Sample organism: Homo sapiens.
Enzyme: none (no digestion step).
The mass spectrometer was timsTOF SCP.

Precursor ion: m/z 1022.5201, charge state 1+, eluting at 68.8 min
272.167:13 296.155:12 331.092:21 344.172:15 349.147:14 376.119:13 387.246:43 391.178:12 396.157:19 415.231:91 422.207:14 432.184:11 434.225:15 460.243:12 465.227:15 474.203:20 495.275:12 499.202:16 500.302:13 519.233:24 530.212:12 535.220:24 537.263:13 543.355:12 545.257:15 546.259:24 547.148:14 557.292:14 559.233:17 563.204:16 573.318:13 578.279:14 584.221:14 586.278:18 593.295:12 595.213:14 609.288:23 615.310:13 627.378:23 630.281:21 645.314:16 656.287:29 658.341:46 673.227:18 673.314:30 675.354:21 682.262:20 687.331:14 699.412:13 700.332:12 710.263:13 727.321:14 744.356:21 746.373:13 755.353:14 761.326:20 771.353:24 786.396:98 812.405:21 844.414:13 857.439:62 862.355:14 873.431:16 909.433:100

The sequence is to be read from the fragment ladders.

The precursor is at m/z 1022.5201, its charge is 1+, and its neutral mass is 1021.513 Da.

Reading from the C-terminal end, the y series starts at water plus a proton (19.018):
y? 422.207: +403.189 = a gap that this step does not resolve
y? 755.353: +333.146 = a gap consistent with F + W
y? 909.433: +154.080 = a gap consistent with G + P
Final y -> MH+: 113.09 = L/I

For the b series, read from the N-terminus and start from a proton (1.007):
b? 415.231: +414.224 = a gap that this step does not resolve
b? 658.341: +243.110 = a gap consistent with D + K, or G + W
b? 786.396: +128.055 = Q
b? 857.439: +71.043 = A
Between the last b ion and the whole peptide (MH+ - H2O): 147.07 = F

Joining the ladders at b 415.231 and y 755.353: 147.06 = F
Joining the ladders at b 415.231 and y 422.207: 186.09 = W
Joining the ladders at b 658.341 and y 422.207: 57.02 = G

Combined: L<154.080>FWGQAF. These steps give only the mass of each gap. L = Leu or Ile.

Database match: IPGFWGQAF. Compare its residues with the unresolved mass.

154.080 = PG (calculated 154.074)
Total: 1021.502 Da calculated, 1021.513 Da from the precursor.

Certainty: 0.99
Assignments: 387.246 -> a_4+, 391.178 -> int. GFW, 415.231 -> b_4+, 422.207 -> y_4+, 519.233 -> int. FWGQ, 545.257 -> int. PGFWG, 658.341 -> b_6+, 673.314 -> int. PGFWGQ, 755.353 -> y_6+, 786.396 -> b_7+, 857.439 -> b_8+, 909.433 -> y_8+